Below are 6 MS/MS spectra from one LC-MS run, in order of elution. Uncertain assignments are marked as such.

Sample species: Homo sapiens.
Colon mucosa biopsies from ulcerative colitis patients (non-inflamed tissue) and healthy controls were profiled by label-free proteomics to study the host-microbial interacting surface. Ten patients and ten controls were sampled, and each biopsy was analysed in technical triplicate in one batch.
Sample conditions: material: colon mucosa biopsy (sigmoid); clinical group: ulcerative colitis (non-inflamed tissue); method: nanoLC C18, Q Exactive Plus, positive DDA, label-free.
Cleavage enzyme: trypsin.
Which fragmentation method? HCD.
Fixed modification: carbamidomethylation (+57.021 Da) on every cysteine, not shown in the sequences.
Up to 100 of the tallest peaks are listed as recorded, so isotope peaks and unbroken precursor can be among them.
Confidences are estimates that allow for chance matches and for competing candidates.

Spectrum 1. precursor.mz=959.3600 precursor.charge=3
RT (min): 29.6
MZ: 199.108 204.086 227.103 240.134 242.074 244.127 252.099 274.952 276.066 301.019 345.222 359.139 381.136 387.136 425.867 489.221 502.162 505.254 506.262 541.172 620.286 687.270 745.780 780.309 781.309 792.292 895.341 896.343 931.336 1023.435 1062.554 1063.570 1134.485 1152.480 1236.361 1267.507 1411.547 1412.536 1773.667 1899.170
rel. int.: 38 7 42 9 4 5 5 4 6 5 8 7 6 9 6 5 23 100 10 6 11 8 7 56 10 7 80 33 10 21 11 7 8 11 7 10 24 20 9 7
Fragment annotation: 345.22 [y3]; 505.25 [y4]; 620.29 [y5]; 780.31 [y6]; 895.34 [y7]; 1023.44 [y8]; 1152.48 [y9]; 1267.51 [y10]; 1411.55 [y12]; 1773.67 [y15]; 1134.49 [y9-H2O]; 252.10 [b3-NH3]; 381.14 [b4-NH3]; 541.17 [b5-NH3]; 199.11 [int PE-CO]; 227.10 [int PE]; 276.07 [int CD]; 387.14 [int PEC]; 502.16 [int PECD]; 506.26 [y4 isotope]; 781.31 [y6 isotope]; 896.34 [y7 isotope]
Call: GNPECDGKEDCSDGSDEKDCDCGLR isolated at M+1 0.85; else GN(+0.98)PECDGKEDCSDGSDEKDCDCGLR 0.05
Chemical formula: C106H167N35O51S4; Species: Homo sapiens; Stretches of unproven order: G1-D10, C11-D13, G14-S15, G23-R25

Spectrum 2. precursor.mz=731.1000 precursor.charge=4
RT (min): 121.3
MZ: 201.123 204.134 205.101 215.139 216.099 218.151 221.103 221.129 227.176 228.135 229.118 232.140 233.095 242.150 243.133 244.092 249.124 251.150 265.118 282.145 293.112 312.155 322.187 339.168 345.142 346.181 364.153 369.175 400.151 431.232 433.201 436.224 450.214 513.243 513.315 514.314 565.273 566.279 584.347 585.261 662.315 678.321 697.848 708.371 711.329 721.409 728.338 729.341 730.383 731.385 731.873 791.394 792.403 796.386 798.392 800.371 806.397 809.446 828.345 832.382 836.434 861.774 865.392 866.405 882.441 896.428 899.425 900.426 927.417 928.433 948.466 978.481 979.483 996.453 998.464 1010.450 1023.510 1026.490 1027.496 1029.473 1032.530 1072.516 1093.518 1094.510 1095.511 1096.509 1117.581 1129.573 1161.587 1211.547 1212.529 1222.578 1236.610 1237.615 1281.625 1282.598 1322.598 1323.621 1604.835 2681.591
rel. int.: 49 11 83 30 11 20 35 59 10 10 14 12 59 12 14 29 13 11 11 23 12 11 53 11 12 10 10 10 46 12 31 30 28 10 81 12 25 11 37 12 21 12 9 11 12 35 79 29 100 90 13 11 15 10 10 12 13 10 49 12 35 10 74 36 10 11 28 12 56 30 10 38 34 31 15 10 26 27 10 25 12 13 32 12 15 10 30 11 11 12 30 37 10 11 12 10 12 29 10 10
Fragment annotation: 232.14 [y2]; 513.32 [y5]; 584.35 [y6]; 721.41 [y7]; 836.43 [y8]; 1211.55 [y11]; 1282.60 [y12]; 948.47 [y18^2]; 828.35 [b8]; 927.42 [b9]; 1026.49 [b10]; 711.33 [b14-H2O^2]; 899.43 [a9]; 514.31 [y5 isotope]; 900.43 [a9 isotope]; 1027.50 [b10 isotope]
Call: MCLAHSAGVVPTSQSLADMQ(+0.98)DHAPAIGR 0.85
Chemical formula: C121H197N37O41S3; Precursor mass error: +2.7 ppm; Species: Homo sapiens; Stretches of unproven order: M1-G8, P11-L16, D18-Q20, P24-I26, G27-R28

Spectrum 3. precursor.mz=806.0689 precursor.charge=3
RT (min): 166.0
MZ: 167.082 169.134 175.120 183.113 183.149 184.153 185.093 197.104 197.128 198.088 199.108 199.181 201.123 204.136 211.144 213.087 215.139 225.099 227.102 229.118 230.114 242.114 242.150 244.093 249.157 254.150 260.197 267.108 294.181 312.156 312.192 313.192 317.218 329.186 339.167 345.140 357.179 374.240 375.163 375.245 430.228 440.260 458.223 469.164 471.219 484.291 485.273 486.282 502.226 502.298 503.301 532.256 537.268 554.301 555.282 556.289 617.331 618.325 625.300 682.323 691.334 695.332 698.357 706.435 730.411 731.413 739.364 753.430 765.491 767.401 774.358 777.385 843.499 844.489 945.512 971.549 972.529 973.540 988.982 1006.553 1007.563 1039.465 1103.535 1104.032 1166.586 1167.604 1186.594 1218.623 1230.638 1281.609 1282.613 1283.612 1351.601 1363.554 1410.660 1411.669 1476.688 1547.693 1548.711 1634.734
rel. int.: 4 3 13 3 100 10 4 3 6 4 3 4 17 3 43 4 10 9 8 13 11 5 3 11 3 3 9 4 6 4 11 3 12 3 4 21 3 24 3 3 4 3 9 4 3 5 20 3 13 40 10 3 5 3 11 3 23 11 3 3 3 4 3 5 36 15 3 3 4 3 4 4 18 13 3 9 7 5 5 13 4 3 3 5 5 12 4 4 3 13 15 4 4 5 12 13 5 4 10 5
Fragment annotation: 260.20 [y2]; 317.22 [y3]; 374.24 [y4]; 502.30 [y5]; 617.33 [y6]; 730.41 [y7]; 843.50 [y8]; 1006.55 [y9]; 1166.59 [y10]; 1281.61 [y11]; 1410.66 [y12]; 1547.69 [y13]; 774.36 [y13^2]; 1634.73 [y14]; 211.14 [b2]; 312.19 [b3]; 555.28 [b5]; 625.30 [b11^2]; 485.27 [y5-NH3]; 294.18 [b3-H2O]; 537.27 [b5-H2O]; 183.15 [a2]; 183.11 [int LS-H2O]; 197.10 [int SH-CO]; 197.13 [int LT-H2O]; 201.12 [int LS]; 215.14 [int LT]; 225.10 [int SH]; 229.12 [int DL]; 230.11 [int TQ]; 244.09 [int QD]; 267.11 [int HE]; 345.14 [int TQD]; 357.18 [int QDL]; 458.22 [int LTQD]; 469.16 [int SHED]; 184.15 [a2 isotope]; 375.25 [y4 isotope]; 503.30 [y5 isotope]; 556.29 [b5 isotope]; 731.41 [y7 isotope]; 1007.56 [y9 isotope]; 1282.61 [y11 isotope]; 1283.61 [y11 2nd isotope]; 1411.67 [y12 isotope]
Call: PLTQDLLSHEDCYILDQGGLK isolated at M+1 0.90
Chemical formula: C105H167N27O36S; Species: Homo sapiens; Stretches of unproven order: P1-L2, Q4-D5, L20-K21

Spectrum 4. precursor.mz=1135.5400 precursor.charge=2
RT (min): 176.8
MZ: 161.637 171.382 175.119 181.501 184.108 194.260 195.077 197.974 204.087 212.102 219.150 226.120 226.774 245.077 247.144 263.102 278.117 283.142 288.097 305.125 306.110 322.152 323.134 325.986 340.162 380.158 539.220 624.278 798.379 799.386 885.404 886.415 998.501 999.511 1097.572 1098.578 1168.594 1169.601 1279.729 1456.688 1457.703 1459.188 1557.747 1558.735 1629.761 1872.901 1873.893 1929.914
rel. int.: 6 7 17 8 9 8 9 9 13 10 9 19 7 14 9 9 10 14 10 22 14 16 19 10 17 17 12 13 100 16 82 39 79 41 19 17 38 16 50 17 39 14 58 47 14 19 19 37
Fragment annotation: 175.12 [y1]; 798.38 [y6]; 885.40 [y7]; 998.50 [y8]; 1097.57 [y9]; 1168.59 [y10]; 1456.69 [y12]; 1557.75 [y13]; 1872.90 [y16]; 1929.91 [y17]; 212.10 [b2]; 340.16 [b3]; 195.08 [b2-NH3]; 322.15 [b3-H2O]; 323.13 [b3-NH3]; 380.16 [b4-NH3]; 624.28 [b6-NH3]; 184.11 [a2]; 226.12 [int PQ]; 283.14 [int PQG]; 799.39 [y6 isotope]; 886.42 [y7 isotope]; 999.51 [y8 isotope]; 1098.58 [y9 isotope]; 1169.60 [y10 isotope]; 1457.70 [y12 isotope]; 1873.89 [y16 isotope]
Call: NPQGPFATCQAVLSPSEYFR isolated at M+1 0.90
Chemical formula: C101H149N27O31S; Species: Homo sapiens; Stretches of unproven order: N1-P2, P5-A7, C9-Q10, P15-F19

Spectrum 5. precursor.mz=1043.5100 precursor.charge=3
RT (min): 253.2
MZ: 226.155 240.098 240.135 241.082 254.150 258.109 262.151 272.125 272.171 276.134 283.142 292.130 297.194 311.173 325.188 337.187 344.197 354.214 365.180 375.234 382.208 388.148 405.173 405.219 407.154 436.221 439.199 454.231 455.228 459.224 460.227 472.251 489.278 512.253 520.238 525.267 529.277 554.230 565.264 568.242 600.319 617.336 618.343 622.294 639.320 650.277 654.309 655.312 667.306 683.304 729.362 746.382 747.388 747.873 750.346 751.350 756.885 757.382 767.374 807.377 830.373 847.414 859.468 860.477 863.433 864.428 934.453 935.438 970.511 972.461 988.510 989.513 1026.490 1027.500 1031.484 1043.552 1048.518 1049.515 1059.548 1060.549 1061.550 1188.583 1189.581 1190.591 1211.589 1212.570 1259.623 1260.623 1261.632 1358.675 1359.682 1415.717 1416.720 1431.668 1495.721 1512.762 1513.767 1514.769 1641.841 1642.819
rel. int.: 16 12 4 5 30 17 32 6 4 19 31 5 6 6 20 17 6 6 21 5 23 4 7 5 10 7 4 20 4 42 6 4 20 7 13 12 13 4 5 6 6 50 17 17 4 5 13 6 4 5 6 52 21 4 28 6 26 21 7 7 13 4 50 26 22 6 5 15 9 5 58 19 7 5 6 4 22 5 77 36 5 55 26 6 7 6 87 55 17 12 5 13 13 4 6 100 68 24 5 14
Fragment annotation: 262.15 [y2]; 375.23 [y3]; 489.28 [y4]; 617.34 [y5]; 746.38 [y6]; 859.47 [y7]; 988.51 [y8]; 1059.55 [y9]; 1188.58 [y10]; 1259.62 [y11]; 1358.68 [y12]; 1415.72 [y13]; 1512.76 [y14]; 756.89 [y14^2]; 1641.84 [y15]; 283.14 [b3]; 382.21 [b4]; 529.28 [b5]; 807.38 [b7]; 935.44 [b8]; 1048.52 [b9]; 1211.59 [b10]; 472.25 [y4-NH3]; 600.32 [y5-NH3]; 729.36 [y6-NH3]; 970.51 [y8-H2O]; 1495.72 [y14-NH3]; 747.87 [y14-H2O^2]; 365.18 [b4-NH3]; 512.25 [b5-NH3]; 1031.48 [b9-NH3]; 354.21 [a4]; 240.10 [int QE-H2O]; 254.15 [int PGV]; 258.11 [int QE]; 272.13 [int AEA]; 276.13 [int FQ]; 292.13 [int YQ]; 311.17 [int NPV]; 325.19 [int PGVA]; 344.20 [int PVF]; 407.15 [int DYQ]; 439.20 [int YFQ]; 454.23 [int PGVAE]; 459.22 [int PVFD]; 520.24 [int DYQL]; 525.27 [int PGVAEA]; 568.24 [int YFQE]; 750.35 [int PVFDYQ]; 460.23 [int PVFD isotope]; 618.34 [y5 isotope]; 747.39 [y6 isotope]; 751.35 [int PVFDYQ isotope]; 757.38 [y14^2 isotope]; 860.48 [y7 isotope]; 989.51 [y8 isotope]; 1049.52 [b9 isotope]; 1060.55 [y9 isotope]; 1061.55 [y9 2nd isotope]; 1189.58 [y10 isotope]; 1190.59 [y10 2nd isotope]; 1260.62 [y11 isotope]; 1261.63 [y11 2nd isotope]; 1359.68 [y12 isotope]; 1416.72 [y13 isotope]; 1513.77 [y14 isotope]; 1514.77 [y14 2nd isotope]
Call: ANPVFDYQLYFQEPGVAEAELEQNLSR isolated at M+1 0.90
Chemical formula: C141H207N35O46; Species: Homo sapiens; Stretches of unproven order: A1-P3, D6-Y7, F11-Q12, S26-R27

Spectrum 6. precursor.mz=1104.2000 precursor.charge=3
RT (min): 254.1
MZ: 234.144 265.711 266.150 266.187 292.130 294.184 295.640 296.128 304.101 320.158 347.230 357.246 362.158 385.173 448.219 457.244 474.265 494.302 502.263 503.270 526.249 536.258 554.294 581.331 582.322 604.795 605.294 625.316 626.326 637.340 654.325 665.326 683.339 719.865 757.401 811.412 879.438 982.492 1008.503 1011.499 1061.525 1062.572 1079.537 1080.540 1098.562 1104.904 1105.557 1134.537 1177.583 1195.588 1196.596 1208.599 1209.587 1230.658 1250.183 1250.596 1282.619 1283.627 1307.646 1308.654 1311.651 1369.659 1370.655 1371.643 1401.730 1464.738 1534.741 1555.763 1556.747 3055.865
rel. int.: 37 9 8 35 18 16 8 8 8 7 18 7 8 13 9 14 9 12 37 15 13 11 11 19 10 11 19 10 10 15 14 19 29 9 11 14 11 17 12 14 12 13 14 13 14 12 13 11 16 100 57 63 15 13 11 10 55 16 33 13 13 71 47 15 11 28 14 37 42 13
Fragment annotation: 234.14 [y2]; 347.23 [y3]; 494.30 [y4]; 581.33 [y5]; 811.41 [y7]; 1011.50 [y9]; 1195.59 [y11]; 1282.62 [y12]; 1369.66 [y13]; 683.34 [b6]; 1008.50 [b9]; 1079.54 [b10]; 1208.60 [b11]; 1307.65 [b12]; 1177.58 [y11-H2O]; 502.26 [b5-H2O]; 665.33 [b6-H2O]; 1061.53 [b10-H2O]; 292.13 [int YQ]; 294.18 [int PPV]; 320.16 [int VGY]; 385.17 [int PSEA]; 448.22 [int VGYQ]; 457.24 [int PPVY]; 526.25 [int PDLAE]; 554.29 [int PPPVY]; 625.32 [int PDLAEV]; 503.27 [b5-H2O isotope]; 1080.54 [b10 isotope]; 1196.60 [y11 isotope]; 1283.63 [y12 isotope]; 1308.65 [b12 isotope]; 1370.66 [y13 isotope]
Call: EPPPVYPDLAEVVGYQWSSPSEATESFLSK isolated at M+1 0.80; else EPPPVYPDLAEVVGYQ(+0.98)WSSPSEATESFLSK 0.10
Species: Homo sapiens